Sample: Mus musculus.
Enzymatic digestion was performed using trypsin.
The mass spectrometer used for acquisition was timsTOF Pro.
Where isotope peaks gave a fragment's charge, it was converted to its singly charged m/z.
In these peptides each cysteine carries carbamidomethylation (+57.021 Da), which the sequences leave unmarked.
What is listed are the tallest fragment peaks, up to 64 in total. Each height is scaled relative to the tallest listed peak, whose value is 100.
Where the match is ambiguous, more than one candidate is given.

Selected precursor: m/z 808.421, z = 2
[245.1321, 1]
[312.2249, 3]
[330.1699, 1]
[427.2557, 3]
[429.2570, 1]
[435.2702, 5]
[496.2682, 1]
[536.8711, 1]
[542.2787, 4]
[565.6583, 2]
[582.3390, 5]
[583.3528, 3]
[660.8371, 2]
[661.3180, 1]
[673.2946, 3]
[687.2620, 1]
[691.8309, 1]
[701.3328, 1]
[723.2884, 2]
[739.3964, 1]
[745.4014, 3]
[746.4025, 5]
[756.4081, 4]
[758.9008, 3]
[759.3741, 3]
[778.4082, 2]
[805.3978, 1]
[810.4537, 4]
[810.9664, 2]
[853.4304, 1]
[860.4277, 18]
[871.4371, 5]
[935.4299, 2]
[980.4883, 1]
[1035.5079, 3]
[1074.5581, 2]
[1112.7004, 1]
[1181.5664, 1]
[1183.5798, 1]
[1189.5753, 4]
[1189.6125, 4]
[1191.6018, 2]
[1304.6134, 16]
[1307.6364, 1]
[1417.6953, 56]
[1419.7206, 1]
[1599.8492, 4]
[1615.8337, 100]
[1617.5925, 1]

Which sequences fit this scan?
VVLDDK[+86.0368]DYFLFR (confidence 90%)

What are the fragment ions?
[(312.2249, "b3"), (427.2557, "b4"), (435.2702, "y3"), (542.2787, "b5"), (582.3390, "y4"), (745.4014, "y5"), (756.4081, "b6"), (853.4304, "b7-H2O"), (860.4277, "y6"), (871.4371, "b7"), (1074.5581, "y7"), (1181.5664, "b9"), (1189.5753, "y8"), (1304.6134, "y9"), (1417.6953, "y10"), (1615.8337, "parent")]

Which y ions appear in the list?
y3, y4, y5, y6, y7, y8, y9 and y10.

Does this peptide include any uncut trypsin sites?
No missed sites.

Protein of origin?
10 kDa heat shock protein, mitochondrial (Hspe1, Q64433), residues 81 to 92; it is shared, with other genes numbering 1.

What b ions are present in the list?
b3, b4, b5, b6, b7 and b9.